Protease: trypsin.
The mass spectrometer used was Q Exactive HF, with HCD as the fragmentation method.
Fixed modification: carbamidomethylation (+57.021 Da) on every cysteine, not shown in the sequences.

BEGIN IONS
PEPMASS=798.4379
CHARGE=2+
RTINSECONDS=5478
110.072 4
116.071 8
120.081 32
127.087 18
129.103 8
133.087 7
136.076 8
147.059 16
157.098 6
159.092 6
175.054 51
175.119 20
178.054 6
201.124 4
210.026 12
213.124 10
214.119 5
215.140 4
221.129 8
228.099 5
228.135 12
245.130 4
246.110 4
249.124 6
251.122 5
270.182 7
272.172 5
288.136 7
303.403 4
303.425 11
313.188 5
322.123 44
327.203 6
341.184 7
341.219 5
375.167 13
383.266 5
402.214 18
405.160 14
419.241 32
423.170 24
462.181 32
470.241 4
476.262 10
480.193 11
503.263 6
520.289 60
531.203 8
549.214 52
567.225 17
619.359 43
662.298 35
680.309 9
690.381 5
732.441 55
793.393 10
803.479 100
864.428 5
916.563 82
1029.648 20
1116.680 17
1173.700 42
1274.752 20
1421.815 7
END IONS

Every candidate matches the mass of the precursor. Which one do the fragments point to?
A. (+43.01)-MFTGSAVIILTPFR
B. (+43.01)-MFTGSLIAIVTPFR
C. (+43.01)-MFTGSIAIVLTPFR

B

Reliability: 0.90
Fragment annotation: imm(F) at 120.081 | a1 at 147.059 | b1 at 175.054 | y1 at 175.119 | int. SL at 201.124 | int. FT-CO at 221.129 | int. TGS-H2O at 228.099 | int. PF at 245.130 | int. TGS at 246.110 | int. FT at 249.124 | b2 at 322.123 | y3-NH3 at 402.214 | b3-H2O at 405.160 | y3 at 419.241 | b3 at 423.170 | b4-H2O at 462.181 | b4 at 480.193 | y4-NH3 at 503.263 | y4 at 520.289 | b5-H2O at 549.214 | b5 at 567.225 | y5 at 619.359 | b6-H2O at 662.298 | b6 at 680.309 | y6 at 732.441 | b7 at 793.393 | y7 at 803.479 | b8 at 864.428 | y8 at 916.563 | y9 at 1029.648 | y10 at 1116.680 | y11 at 1173.700 | y12 at 1274.752 | y13 at 1421.815